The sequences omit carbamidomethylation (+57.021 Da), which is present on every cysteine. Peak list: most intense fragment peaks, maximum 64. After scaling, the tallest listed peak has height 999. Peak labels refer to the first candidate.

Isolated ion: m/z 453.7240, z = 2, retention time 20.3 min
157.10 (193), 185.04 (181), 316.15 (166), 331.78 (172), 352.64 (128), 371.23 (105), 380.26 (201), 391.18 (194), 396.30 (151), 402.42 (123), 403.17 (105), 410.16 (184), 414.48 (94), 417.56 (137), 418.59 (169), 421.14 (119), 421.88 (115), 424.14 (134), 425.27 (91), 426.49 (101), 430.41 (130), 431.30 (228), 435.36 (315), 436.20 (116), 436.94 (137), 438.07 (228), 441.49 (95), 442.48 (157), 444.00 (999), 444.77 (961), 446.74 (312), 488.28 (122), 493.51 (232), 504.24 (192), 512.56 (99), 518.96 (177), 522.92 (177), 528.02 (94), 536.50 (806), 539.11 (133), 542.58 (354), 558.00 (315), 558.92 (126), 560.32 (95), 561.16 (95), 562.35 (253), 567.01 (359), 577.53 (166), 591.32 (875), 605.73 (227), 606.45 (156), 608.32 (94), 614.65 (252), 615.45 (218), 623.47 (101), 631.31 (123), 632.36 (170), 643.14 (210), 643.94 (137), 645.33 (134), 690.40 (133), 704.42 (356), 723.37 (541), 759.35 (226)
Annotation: 185.04 (b2-H2O), 316.15 (b3), 352.64 (y6++), 391.18 (y3), 410.16 (y7++), 504.24 (y4), 591.32 (y5), 631.31 (b6), 704.42 (y6), 759.35 (b7)
Match: SDISLDKE
Confidence: confident
Modifications: none
Matched intensity: 18%
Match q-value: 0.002
Organism: Bacillus subtilis
Neutral mass: 905.433 Da
Specificity: one end was not made by the enzyme
Stretches of unproven order: none

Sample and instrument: The sample analysed here came from Bacillus subtilis subsp. subtilis str. 168. Experimental condition: strain: 168 trp+; material: cells (intracellular proteins); extract: Lys-C digest; method: LTQ Orbitrap Elite, CID. Spectra were acquired by CID fragmentation. The fragment scans are low resolution (about ±0.5 m/z).